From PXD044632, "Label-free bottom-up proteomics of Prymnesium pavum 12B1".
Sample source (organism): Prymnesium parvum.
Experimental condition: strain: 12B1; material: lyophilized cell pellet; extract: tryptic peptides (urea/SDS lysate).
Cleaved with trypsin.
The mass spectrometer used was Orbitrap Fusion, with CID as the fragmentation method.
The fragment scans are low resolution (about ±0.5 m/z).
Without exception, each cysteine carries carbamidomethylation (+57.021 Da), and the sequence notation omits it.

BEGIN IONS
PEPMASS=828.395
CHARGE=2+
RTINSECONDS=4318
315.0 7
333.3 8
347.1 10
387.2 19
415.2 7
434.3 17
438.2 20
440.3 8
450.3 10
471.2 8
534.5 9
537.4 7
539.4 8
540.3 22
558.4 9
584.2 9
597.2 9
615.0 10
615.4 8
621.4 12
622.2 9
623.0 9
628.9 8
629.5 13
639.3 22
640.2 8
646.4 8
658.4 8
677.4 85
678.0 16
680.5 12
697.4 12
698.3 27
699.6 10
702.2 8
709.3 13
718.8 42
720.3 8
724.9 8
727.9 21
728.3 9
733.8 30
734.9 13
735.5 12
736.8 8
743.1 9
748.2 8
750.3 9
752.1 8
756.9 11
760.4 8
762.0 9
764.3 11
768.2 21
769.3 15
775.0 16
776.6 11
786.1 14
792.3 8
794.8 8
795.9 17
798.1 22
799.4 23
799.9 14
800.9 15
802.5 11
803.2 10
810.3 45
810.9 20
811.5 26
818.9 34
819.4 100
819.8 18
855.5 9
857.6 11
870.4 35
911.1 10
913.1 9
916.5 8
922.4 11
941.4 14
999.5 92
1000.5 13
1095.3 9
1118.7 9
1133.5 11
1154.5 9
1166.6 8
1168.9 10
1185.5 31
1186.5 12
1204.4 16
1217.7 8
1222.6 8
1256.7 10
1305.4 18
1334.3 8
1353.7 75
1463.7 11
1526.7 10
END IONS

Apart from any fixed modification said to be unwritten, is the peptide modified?
No, none.

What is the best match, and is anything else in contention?
1. SNTPASVEATTYTWK (confident)

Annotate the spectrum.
{"y2-H2O": 315.0, "y2": 333.3, "y3": 434.3, "b5": 471.2, "b6-H2O": 540.3, "b6": 558.4, "y4": 597.2, "y11²⁺": 628.9, "b7-H2O": 639.3, "b7-H2O+i": 640.2, "y12²⁺": 677.4, "y5": 698.3, "y13-H2O²⁺": 718.8, "y13²⁺": 727.9, "b8-H2O": 768.2, "y6": 799.4, "parent-H2O²⁺": 819.4, "b9": 857.6, "y7": 870.4, "b10-NH3": 941.4, "y8": 999.5, "y8+i": 1000.5, "y10": 1185.5, "y10+i": 1186.5, "b12": 1222.6, "y11": 1256.7, "y12": 1353.7}